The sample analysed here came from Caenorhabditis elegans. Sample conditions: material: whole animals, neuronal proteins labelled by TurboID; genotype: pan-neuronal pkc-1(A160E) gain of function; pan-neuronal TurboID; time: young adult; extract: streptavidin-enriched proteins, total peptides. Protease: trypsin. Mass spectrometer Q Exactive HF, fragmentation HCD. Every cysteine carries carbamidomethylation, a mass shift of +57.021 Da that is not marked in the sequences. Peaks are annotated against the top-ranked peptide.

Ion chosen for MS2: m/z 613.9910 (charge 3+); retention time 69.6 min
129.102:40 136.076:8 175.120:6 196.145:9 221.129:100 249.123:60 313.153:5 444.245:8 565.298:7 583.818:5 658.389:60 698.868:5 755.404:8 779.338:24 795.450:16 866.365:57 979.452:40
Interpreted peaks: 175.120 is y1, 658.389 is y6, 795.450 is y7, 583.818 is y11²⁺, 698.868 is y13²⁺, 755.404 is y14²⁺, 444.245 is b4, 313.153 is b3-H2O
Best hit: SDKLETGSNIHPTATIR
Confidence: highly likely, 90%
Mods: none
Formula: C77H130N24O28
Precursor error: +1.4 ppm
Bonds covered: 6 of 16
Protein match: Mannose-1-phosphate guanylyltransferase catalytic subunit beta (tag-335, A3QMC8)
Location: 240-256
Observed mass: 1838.951 Da